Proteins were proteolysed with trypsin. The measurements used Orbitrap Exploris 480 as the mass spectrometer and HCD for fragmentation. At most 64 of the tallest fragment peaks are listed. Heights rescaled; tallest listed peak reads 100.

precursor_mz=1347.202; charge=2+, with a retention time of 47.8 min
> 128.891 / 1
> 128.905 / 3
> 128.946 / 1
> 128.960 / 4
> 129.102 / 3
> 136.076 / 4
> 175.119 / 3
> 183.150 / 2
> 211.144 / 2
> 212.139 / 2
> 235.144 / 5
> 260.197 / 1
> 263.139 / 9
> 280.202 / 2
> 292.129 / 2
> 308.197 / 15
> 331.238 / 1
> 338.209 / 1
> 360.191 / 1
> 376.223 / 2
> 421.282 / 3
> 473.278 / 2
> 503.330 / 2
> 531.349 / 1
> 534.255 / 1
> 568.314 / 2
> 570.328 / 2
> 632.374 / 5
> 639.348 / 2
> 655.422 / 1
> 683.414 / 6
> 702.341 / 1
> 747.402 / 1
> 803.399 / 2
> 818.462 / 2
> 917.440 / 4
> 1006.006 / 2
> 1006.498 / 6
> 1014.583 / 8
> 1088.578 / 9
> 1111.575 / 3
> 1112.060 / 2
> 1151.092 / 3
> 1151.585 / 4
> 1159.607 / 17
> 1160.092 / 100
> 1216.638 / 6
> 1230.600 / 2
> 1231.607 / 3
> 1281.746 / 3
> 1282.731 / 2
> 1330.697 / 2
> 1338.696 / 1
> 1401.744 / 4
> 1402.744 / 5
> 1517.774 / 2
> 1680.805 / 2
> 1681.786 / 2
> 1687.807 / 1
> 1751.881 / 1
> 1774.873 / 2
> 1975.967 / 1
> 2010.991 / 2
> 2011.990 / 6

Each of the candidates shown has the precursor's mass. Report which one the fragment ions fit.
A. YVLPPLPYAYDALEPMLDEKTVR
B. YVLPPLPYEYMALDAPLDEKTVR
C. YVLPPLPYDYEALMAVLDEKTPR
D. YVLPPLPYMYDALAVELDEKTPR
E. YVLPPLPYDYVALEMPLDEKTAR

Pick A, YVLPPLPYAYDALEPMLDEKTVR. Matching the b and y ions to the spectrum gives 17 for A, 13 for B, 9 for C, 9 for D and 9 for E.

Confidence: secure, 99%
Interpreted peaks:
136.076 → imm(Y)
175.119 → y1
183.150 → int. LP-CO
211.144 → int. LP
235.144 → a2
263.139 → b2
308.197 → int. LPP
376.223 → b3
421.282 → int. LPPL
473.278 → b4
503.330 → y4
568.314 → int. PPLPY
570.328 → b5
632.374 → y5
639.348 → int. PPLPYA
655.422 → a6
683.414 → b6
747.402 → y6
1006.006 → y17^2
1014.583 → b9
1088.578 → y9
1151.092 → b20-H2O^2
1151.585 → b20-NH3^2
1159.607 → y20^2
1160.092 → b20^2
1330.697 → y11
1338.696 → precursor-NH3^2
1401.744 → y12
1402.744 → y12 13C
2010.991 → y17